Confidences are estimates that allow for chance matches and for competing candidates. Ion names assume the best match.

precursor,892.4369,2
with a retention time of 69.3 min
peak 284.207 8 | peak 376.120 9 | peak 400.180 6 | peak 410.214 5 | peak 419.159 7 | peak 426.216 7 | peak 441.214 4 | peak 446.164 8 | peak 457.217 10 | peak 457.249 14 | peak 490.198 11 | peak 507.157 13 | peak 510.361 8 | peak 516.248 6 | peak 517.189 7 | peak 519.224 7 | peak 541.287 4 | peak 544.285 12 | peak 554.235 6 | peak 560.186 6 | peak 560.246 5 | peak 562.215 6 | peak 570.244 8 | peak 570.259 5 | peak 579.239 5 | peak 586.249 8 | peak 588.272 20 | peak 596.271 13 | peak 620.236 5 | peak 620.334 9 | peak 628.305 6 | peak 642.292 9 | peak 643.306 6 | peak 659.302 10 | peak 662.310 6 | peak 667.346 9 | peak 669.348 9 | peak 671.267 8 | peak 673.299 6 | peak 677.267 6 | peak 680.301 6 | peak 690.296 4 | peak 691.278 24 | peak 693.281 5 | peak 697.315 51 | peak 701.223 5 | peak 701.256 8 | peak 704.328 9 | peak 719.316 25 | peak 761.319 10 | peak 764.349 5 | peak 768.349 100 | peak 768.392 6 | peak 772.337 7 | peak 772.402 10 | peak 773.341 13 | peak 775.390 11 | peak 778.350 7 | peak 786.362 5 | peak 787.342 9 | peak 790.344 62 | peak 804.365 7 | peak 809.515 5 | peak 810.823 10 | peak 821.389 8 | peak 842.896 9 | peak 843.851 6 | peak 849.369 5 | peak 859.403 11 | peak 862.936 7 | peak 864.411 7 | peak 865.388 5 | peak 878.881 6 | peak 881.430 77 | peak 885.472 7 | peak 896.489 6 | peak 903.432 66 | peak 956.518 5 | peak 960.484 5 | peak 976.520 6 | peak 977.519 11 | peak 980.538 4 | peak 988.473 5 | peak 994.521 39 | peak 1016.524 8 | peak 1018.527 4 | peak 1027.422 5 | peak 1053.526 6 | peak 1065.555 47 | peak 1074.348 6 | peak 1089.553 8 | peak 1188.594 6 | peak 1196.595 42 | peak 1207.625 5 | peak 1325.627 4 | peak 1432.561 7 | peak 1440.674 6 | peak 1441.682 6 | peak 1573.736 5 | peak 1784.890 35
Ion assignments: 376.120 = int(MDE), 441.214 = y7++, 507.157 = int(MDEM), 570.259 = b5-H2O, 579.239 = y4-NH3, 588.272 = b5, 596.271 = y4, 680.301 = y5-NH3, 697.315 = y5, 719.316 = b6, 768.349 = y6, 772.337 = b7-H2O, 786.362 = y13++, 790.344 = b7, 842.896 = y14++, 864.411 = y7-NH3, 881.430 = y7, 903.432 = b8, 976.520 = y8-H2O, 994.521 = y8, 1016.524 = b9, 1065.555 = y9, 1188.594 = b11, 1196.595 = y10, 1325.627 = y11, 1440.674 = y12, 1441.682 = y12 M+1
Sequences that fit:
#1 VLMDEMAIIATEEYR - 99%
PTMs: none
Formula: C77H126N18O26S2
Monoisotopic mass: 1782.8532 Da
Precursor error: +3.4 ppm
Explained intensity: 54%
Observed mass: 1782.859 Da
Order taken from the database: E12-R15

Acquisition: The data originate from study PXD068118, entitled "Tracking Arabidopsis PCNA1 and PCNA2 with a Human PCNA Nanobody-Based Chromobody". The sample material stems from Arabidopsis thaliana. Sample conditions: material: flower buds; treatment: pull-down with RFP-Trap; extract: formaldehyde cross-linked RFP-Trap immunoprecipitate. Cleaved with trypsin. The data come from timsTOF Pro 2.